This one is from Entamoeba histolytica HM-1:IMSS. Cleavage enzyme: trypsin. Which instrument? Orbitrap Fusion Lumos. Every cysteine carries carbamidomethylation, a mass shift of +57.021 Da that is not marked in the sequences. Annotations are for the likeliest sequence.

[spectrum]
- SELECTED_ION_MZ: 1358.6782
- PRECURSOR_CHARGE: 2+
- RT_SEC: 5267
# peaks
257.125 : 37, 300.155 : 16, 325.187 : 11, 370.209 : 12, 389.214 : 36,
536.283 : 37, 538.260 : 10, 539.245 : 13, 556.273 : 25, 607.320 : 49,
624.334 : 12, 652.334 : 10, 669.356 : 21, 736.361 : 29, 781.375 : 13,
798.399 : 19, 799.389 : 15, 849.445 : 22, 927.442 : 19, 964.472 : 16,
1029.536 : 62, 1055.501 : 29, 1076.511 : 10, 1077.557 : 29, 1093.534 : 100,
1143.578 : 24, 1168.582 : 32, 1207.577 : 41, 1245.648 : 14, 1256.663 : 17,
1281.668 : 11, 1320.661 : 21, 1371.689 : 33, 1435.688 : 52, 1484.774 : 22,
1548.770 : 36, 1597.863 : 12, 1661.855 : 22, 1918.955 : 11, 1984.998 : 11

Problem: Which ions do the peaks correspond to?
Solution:
257.125,b3
300.155,LGE internal
325.187,LNP internal
370.209,b4
389.214,y4
536.283,y5
538.260,b6-H2O
539.245,b6-NH3
556.273,b6
607.320,y6
652.334,b7-NH3
669.356,b7
736.361,y7
781.375,b8-NH3
798.399,b8
849.445,y8
927.442,b9
1029.536,y10-CH4SO
1055.501,b10
1076.511,y10-NH3
1093.534,y10
1143.578,y11-CH4SO
1168.582,b11
1207.577,y11
1256.663,y12-CH4SO
1281.668,b12
1320.661,y12
1371.689,y13-CH4SO
1435.688,y13
1484.774,y14-CH4SO
1548.770,y14
1597.863,y15-CH4SO
1661.855,y15
1918.955,y17

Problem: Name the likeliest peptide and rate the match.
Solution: AGQLGELEEQLIDLNPM[Oxidation]LEAFGNAK
Confidence: 0.99

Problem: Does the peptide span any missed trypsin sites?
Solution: There are none.

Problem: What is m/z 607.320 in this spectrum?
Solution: That peak, m/z 607.320, is y6: the last 6 residues (AFGNAK), charge 1+.

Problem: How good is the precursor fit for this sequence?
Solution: Calculated m/z 1358.6785 implies an error of -0.3 ppm.